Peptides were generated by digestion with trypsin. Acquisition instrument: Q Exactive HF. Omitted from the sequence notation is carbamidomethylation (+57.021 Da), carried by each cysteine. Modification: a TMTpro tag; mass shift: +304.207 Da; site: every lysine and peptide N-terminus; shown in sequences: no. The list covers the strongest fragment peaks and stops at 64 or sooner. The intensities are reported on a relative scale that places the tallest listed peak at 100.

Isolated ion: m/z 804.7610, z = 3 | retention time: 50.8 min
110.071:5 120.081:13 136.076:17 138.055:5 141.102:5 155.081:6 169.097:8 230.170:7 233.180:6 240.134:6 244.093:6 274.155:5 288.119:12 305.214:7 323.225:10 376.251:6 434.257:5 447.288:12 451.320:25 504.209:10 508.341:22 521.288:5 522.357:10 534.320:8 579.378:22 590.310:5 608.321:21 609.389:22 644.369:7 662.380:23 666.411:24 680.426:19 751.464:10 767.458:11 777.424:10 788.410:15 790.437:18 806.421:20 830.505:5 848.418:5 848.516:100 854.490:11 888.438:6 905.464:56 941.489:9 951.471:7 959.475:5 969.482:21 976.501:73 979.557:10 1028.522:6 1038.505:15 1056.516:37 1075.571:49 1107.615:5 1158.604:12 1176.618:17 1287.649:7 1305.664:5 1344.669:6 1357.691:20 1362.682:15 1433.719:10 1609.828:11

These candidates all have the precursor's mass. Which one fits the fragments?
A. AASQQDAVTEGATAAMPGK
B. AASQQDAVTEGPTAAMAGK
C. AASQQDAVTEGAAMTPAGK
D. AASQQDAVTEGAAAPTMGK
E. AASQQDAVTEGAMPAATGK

Answer: E

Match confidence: 99%
Labelled peaks: 141.10 = PA-CO internal, 169.10 = PA internal, 240.13 = PAA internal, 244.09 = QD internal, 288.12 = TEG internal, 305.21 = cleaved tag, 376.25 = b1, 447.29 = b2, 451.32 = y1, 508.34 = y2, 534.32 = b3, 609.39 = y3, 644.37 = b4-H2O, 662.38 = b4, 680.43 = y4, 751.46 = y5, 790.44 = b5, 830.51 = y6-H2O, 848.52 = y6, 888.44 = b6-NH3, 905.46 = b6, 959.48 = b7-NH3, 976.50 = b7, 979.56 = y7, 1075.57 = b8, 1107.62 = y9, 1158.60 = b9-H2O, 1176.62 = b9, 1287.65 = b10-H2O, 1305.66 = b10, 1344.67 = b11-H2O, 1362.68 = b11, 1433.72 = b12
Likely also present: ESSPTYSPGFSDSTSGAK, 3+, precursor 805.07. Ions: 521.29 = b2, 522.36 = y2, 579.38 = y3, 608.32 = b3, 666.41 = y4, 767.46 = y5, 806.42 = b5, 854.49 = y6, 969.48 = b6, 1056.52 = b7, 1357.69 = y11